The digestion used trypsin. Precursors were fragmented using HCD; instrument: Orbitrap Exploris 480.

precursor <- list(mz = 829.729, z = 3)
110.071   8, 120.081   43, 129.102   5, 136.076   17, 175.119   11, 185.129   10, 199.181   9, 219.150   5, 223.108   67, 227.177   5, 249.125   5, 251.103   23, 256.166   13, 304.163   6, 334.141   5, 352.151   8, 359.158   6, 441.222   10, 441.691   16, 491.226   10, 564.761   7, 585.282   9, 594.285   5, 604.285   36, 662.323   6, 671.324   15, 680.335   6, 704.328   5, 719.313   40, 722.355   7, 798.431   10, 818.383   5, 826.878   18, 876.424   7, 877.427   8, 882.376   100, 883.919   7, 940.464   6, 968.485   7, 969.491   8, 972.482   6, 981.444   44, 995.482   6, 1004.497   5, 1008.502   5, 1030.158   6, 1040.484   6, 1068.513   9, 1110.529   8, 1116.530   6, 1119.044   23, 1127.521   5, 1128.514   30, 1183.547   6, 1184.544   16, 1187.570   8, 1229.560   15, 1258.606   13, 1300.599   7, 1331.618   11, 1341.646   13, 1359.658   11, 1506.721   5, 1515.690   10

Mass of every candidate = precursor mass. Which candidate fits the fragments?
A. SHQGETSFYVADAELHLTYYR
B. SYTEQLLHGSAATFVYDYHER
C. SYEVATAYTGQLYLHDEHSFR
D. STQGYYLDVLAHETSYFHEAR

Answer: B
Matching the b and y ions to the spectrum gives 2 for A, 27 for B, 4 for C and 1 for D.

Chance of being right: 0.99
Ion assignments: 882.376 = y(6), 223.108 = a(2), 981.444 = y(7), 120.081 = imm. F, 719.313 = y(5), 604.285 = y(4), 1128.514 = y(8), 1119.044 = y(19)++, 251.103 = b(2), 826.878 = y(14)++, 136.076 = imm. Y, 441.691 = y(6)++, 1229.560 = y(9), 671.324 = b(13)-H2O++, 1258.606 = b(12), 1341.646 = b(13)-H2O, 1359.658 = b(13), 175.119 = y(1), 491.226 = y(7)++, 441.222 = y(3), 1515.690 = y(13), 1068.513 = y(18)++, 585.282 = b(11)-H2O++, 199.181 = internal LL-CO, 1187.570 = b(11), 110.071 = imm. H, 1110.529 = y(19)-NH3++, 352.151 = b(3), 876.424 = b(16)-NH3++, 1300.599 = y(10), 564.761 = y(8)++, 972.482 = b(8), 359.158 = internal TEQ, 304.163 = y(2), 995.482 = y(17)-NH3++, 1116.530 = b(10), 680.335 = b(13)++, 1506.721 = b(14), 334.141 = b(3)-H2O, 249.125 = internal TF, 704.328 = b(6)-H2O, 227.177 = internal LL, 594.285 = b(11)++